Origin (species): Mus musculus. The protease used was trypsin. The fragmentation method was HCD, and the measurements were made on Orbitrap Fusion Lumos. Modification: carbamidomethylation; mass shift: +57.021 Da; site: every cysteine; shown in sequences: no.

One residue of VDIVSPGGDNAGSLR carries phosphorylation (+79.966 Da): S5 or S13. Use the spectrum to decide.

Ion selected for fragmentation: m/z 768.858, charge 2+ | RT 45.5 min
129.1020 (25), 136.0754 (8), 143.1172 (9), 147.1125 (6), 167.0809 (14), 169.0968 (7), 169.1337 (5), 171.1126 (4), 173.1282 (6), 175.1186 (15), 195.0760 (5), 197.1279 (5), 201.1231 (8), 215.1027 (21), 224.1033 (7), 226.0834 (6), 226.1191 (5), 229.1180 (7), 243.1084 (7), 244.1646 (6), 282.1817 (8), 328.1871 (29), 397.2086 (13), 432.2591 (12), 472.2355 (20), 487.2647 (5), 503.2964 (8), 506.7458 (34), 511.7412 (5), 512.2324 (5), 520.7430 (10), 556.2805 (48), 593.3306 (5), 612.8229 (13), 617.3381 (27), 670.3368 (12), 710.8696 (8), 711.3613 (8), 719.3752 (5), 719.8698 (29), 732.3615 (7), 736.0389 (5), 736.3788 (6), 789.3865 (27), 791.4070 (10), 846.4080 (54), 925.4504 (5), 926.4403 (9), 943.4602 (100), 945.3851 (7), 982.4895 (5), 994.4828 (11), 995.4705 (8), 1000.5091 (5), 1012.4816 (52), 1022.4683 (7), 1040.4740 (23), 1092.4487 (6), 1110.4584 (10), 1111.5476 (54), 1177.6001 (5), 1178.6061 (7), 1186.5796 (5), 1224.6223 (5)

site: S5 | peptide: VDIVS[+79.9663]PGGDNAGSLR. With the modification on S5 there is a fit to y8 at 789.3865, y9 at 846.4080 and y10 at 943.4602; with it on S13 there is not.

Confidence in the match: very high
Peak assignments:
173.1282  SL-28 internal
175.1186  y1
201.1231  SL internal
215.1027  b2
229.1180  DI internal
243.1084  NAG internal
328.1871  b3
432.2591  y4
472.2355  y10^2+
503.2964  y5
506.7458  y11-98^2+
556.2805  y12-98^2+
593.3306  b6-98
612.8229  y13-98^2+
617.3381  y6
670.3368  y14-98^2+
719.8698  p-98^2+
732.3615  y7
789.3865  y8
846.4080  y9
925.4504  y10-18
926.4403  y10-17
943.4602  y10
1012.4816  y11-98
1092.4487  y11-18
1110.4584  y11
1111.5476  y12-98